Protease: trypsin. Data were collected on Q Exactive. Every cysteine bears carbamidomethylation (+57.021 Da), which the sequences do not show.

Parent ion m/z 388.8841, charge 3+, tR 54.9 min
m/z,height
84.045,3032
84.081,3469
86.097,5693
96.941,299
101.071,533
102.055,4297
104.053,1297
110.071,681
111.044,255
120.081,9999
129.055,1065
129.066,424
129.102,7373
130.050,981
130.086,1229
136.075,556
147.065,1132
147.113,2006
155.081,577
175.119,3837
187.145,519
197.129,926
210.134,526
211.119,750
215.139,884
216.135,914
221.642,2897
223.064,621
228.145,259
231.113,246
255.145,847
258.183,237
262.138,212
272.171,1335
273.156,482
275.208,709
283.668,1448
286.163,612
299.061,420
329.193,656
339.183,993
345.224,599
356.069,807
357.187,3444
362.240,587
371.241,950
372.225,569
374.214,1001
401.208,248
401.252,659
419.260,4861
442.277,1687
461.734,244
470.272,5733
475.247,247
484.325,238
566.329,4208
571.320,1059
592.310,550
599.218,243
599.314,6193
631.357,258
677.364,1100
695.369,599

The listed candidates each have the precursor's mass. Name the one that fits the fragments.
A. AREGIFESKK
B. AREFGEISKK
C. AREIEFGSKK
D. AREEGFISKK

Option C: AREIEFGSKK. Matched b and y ion counts: 5 for A, 5 for B, 12 for C and 5 for D.

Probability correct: 0.99
Fragment matches:
y1 +K 147.11
y2 +K 275.21
y3 +S 362.24
y4 +G 419.26
y4(2+) 210.13
y5 +F 566.33
y5(2+) 283.67
y6 +E 695.37
b2 +AR 228.15
b3 +E 357.19
b4 +I 470.27
b5 +E 599.31
y1-18 129.10
y1-17 130.09
y2-17 258.18
y4-18 401.25
y6-18 677.36
b2-17 211.12
a3 329.19
a4 442.28
a5 571.32
int(SK) 216.14
int(GSK-18) 255.15
int(GSK) 273.16
imm. E-18 84.05
imm. K-17 84.08
imm. L/I 86.10
imm. E 102.06
imm. F 120.08